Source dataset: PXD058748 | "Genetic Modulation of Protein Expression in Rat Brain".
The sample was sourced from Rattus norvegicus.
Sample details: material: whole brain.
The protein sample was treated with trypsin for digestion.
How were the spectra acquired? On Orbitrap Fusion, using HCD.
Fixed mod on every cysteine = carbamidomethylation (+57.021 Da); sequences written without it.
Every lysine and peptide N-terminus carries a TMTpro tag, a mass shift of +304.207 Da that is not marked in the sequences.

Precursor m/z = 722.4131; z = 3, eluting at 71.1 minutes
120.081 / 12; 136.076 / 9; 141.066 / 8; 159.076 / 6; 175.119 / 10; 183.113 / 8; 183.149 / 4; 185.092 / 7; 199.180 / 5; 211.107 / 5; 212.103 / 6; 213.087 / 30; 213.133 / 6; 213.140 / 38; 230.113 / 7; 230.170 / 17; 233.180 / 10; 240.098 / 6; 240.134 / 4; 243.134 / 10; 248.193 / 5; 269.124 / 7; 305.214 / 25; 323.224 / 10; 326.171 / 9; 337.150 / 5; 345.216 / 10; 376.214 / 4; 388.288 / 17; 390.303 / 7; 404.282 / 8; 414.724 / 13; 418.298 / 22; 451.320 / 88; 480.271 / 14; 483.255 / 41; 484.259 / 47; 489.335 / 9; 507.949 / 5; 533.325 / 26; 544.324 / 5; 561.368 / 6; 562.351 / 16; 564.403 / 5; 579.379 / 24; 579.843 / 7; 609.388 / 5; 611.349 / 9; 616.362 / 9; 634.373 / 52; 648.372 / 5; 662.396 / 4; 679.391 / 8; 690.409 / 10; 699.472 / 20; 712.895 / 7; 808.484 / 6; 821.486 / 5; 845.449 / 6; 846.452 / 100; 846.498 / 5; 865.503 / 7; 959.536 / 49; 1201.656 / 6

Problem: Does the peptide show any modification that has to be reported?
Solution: None.

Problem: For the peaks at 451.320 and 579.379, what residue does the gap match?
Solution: Delta = 128.059; match: glutamine (Q) (residue mass 128.059).

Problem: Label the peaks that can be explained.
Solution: 141.066 GT-18 internal, 159.076 GT internal, 185.092 PD-28 internal, 212.103 TQ-18 internal, 213.087 PD internal, 230.113 TQ internal, 243.134 LE internal, 305.214 whole tag, 326.171 PDL internal, 390.303 a1, 418.298 b1, 451.320 y1, 533.325 b2, 561.368 y2-18, 562.351 y2-17, 579.379 y2, 616.362 b3-18, 634.373 b3, 690.409 y3-17, 808.484 y4, 846.452 b5, 865.503 y5, 959.536 b6, 1201.656 b8

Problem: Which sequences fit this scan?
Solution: LDTPDLLEVGTQQK - 99%

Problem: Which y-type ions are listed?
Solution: y1, y2, y4 and y5.